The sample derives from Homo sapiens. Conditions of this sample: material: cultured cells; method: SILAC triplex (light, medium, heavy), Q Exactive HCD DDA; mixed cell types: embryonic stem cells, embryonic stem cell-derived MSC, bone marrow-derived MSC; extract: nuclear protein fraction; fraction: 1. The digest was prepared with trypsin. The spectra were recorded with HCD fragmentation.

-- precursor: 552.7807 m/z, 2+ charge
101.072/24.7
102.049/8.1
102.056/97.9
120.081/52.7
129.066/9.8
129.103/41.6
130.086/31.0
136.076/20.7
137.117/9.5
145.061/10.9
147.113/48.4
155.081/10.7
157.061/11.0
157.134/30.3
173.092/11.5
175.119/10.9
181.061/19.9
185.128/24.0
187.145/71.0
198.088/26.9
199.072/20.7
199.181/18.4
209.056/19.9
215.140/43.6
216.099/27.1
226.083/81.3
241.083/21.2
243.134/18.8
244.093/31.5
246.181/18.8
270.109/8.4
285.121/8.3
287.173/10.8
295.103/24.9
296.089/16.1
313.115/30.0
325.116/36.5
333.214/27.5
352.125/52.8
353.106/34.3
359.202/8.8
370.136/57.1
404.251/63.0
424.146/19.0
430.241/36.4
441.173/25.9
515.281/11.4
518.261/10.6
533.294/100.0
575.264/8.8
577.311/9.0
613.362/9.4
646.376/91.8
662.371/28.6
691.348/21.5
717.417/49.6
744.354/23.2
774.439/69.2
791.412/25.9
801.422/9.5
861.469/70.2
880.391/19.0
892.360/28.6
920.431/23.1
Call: ENSGAIEASVK [99%]
PTMs: none; Theoretical neutral mass: 1103.5459 Da; Mass error: +0.9 ppm; Backbone bonds with an ion: 9 of 10; Protein match: Protein virilizer homolog (VIRMA, Q69YN4); Position in protein: 374-384; Precursor neutral mass: 1103.547 Da; Order not shown by the fragments: E1-N2
Peaks accounted for: int. GA-CO at 101.07, a1 at 102.06, int. GA at 129.07, y1-H2O at 129.10, y1-NH3 at 130.09, int. SG at 145.06, y1 at 147.11, int. AI-CO at 157.13, int. AI at 185.13, int. IE-CO at 215.14, a2 at 216.10, b2-H2O at 226.08, int. IE at 243.13, b2 at 244.09, y2 at 246.18, b3-H2O at 313.12, y3 at 333.21, b4-H2O at 370.14, y4 at 404.25, b5-H2O at 441.17, y5-H2O at 515.28, y5 at 533.29, y6 at 646.38, y7 at 717.42, y8 at 774.44, y9 at 861.47